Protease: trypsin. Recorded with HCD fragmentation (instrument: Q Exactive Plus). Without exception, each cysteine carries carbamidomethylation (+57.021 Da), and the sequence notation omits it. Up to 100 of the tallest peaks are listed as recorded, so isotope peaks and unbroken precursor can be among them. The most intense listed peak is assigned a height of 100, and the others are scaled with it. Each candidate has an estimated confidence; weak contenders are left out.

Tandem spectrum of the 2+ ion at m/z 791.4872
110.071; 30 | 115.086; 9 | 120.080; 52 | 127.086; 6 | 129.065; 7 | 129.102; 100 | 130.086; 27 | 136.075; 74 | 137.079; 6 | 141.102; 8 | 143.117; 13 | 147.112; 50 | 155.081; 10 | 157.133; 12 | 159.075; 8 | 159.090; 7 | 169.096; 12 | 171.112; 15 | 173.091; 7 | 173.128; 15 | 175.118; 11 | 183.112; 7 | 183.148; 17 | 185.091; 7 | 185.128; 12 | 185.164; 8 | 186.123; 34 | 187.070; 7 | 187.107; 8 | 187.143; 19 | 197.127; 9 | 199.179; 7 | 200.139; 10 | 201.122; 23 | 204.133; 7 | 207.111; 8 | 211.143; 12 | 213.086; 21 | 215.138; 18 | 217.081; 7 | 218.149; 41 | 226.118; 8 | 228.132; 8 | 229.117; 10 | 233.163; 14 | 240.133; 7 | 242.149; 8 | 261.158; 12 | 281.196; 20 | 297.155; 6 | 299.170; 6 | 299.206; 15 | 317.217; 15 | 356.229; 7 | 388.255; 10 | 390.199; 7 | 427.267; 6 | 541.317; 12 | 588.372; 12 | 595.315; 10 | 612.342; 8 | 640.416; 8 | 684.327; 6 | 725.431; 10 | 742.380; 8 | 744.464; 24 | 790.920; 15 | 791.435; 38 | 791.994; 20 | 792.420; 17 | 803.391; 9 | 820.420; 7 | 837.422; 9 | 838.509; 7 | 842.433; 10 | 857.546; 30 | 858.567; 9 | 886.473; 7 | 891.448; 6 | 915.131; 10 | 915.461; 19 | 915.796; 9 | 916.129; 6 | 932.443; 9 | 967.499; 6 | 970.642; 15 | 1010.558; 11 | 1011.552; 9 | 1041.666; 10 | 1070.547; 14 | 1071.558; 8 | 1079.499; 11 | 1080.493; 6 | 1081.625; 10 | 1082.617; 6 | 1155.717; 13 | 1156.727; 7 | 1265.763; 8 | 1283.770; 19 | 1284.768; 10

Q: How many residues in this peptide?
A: A total of 17 residues.

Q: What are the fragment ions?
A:
129.102	y1-H2O
130.086	y1-NH3
147.112	y1
169.096	b2-NH3
186.123	b2
200.139	y2-H2O
201.122	y2-NH3
218.149	y2
242.149	int. LGA
281.196	b3-H2O
299.170	int. NAI
299.206	b3
317.217	y3
356.229	b4
388.255	y4
427.267	b5
541.317	b6
588.372	y6
595.315	b7-NH3
612.342	b7
725.431	b8
744.464	y8
838.509	b9
857.546	y9
970.642	y10
1041.666	y11
1081.625	b12
1155.717	y12
1156.727	y12 iso1
1265.763	b14
1283.770	y14
1284.768	y14 iso1

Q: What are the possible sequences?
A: GKLGANAILGVSLAVAK (prob. 99%)